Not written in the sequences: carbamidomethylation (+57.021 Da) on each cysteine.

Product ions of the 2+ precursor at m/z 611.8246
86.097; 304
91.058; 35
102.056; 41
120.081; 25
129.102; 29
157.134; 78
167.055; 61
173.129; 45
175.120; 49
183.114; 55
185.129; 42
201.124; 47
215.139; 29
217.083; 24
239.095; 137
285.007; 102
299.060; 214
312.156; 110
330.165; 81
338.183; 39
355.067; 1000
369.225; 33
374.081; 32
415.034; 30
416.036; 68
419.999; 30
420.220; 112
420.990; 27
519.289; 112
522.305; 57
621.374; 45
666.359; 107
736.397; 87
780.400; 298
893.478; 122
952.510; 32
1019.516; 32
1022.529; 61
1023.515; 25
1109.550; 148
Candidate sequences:
* ISEINFVSSAR - secure
Modifications: none | Formula: C53H87N15O18 | Mass error: -0.6 ppm | Bond coverage: 8 of 10 | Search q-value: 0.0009
Peak annotations:
86.097 → immonium L/I
780.400 → y7
1109.550 → y10
893.478 → y8
519.289 → y5
420.220 → y4
312.156 → b3-H2O
666.359 → y6
330.165 → b3
1022.529 → y9
183.114 → b2-H2O
175.120 → y1
201.124 → b2
173.129 → a2
102.056 → immonium E
120.081 → immonium F
217.083 → internal-SE

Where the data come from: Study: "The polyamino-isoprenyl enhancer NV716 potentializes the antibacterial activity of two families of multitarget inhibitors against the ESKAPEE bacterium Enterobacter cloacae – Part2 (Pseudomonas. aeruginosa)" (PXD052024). The sample comes from Pseudomonas aeruginosa BWHPSA046. Conditions of this sample: strain: PAO1; material: total cell lysate; extract: streptavidin enrichment of desthiobiotin-clicked proteins. Digestion enzyme: trypsin. Spectra from Q Exactive Plus. Processing: isotope clusters collapsed and converted to charge 1; other peaks left as measured.